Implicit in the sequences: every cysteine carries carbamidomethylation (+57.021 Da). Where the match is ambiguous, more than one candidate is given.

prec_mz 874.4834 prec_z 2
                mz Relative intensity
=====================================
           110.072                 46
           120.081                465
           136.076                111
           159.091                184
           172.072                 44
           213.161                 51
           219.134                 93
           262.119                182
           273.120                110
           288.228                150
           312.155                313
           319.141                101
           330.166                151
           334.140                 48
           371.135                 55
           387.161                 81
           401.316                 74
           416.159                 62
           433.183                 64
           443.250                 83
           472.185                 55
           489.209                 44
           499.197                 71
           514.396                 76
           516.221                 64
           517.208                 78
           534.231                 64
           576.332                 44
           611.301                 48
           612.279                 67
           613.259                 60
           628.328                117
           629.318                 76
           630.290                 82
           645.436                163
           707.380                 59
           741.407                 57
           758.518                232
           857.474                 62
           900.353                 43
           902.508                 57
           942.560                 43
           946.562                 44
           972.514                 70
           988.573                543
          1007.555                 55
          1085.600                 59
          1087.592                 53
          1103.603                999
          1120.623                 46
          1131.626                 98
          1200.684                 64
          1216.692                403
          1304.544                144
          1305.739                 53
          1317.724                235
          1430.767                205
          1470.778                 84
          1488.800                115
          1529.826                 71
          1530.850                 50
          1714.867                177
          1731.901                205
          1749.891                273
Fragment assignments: 219.134 [y2 +IS]; 1007.555 [y9]; 1120.623 [y10 +I]; 1305.739 [y12 +NA]; 330.166 [b3 +DTI]; 443.250 [b4 +L]; 628.328 [b6 +NA]; 741.407 [b7 +I]; 1430.767 [b13]; 1529.826 [b14 +V]; 1103.603 [y10-NH3]; 312.155 [b3-H2O]; 611.301 [b6-NH3]; 707.380 [b13-NH3^2+]; 110.072 [immonium H]
First choice: DTILNAIEQHPVVVIS
Est. probability: 75%
Other possibilities: something else (confidence 25%)
Precursor neutral mass: 1746.952 Da

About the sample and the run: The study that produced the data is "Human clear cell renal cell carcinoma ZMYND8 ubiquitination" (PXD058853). Sample source (organism): Homo sapiens. 293T cells expressing HA- or Flag-tagged ZMYND8, ubiquitin and SPOP; anti-HA/anti-Flag agarose pull-down, SDS elution, trypsin digestion; EASY-nLC 1200 reversed-phase nanoLC, Orbitrap Exploris 480, HCD MS/MS, data-dependent acquisition. Sample conditions: strain: HEK293T; material: cell lysate immunoprecipitate; genotype: overexpression of tagged ZMYND8, ubiquitin and SPOP. Digested with trypsin. Note that fragments of known charge are reported as if singly charged.